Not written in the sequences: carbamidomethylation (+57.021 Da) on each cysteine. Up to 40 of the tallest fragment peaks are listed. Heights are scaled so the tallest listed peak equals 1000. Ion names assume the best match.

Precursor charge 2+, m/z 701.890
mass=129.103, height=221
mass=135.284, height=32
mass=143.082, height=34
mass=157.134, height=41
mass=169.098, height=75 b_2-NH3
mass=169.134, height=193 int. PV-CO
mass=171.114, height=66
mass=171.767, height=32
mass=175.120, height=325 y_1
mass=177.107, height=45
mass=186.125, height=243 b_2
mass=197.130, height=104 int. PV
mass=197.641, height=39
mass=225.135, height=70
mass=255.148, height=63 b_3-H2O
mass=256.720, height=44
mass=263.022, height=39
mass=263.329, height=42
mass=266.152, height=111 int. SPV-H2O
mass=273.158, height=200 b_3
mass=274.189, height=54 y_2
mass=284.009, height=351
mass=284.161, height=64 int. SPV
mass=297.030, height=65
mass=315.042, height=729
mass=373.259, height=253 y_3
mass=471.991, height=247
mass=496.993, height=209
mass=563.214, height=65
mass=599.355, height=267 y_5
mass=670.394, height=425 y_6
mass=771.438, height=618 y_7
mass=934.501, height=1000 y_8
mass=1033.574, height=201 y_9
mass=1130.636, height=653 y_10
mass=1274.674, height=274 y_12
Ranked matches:
  KGSPVYTAPEVVR, 99%
Modified residues: none; Elemental formula: C63H103N17O19; Matched intensity: 68%; Measured neutral mass: 1401.765 Da; Order not fixed by the main ion series: P9-E10

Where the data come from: The analysed material came from Homo sapiens. Ion dissociation was performed by HCD.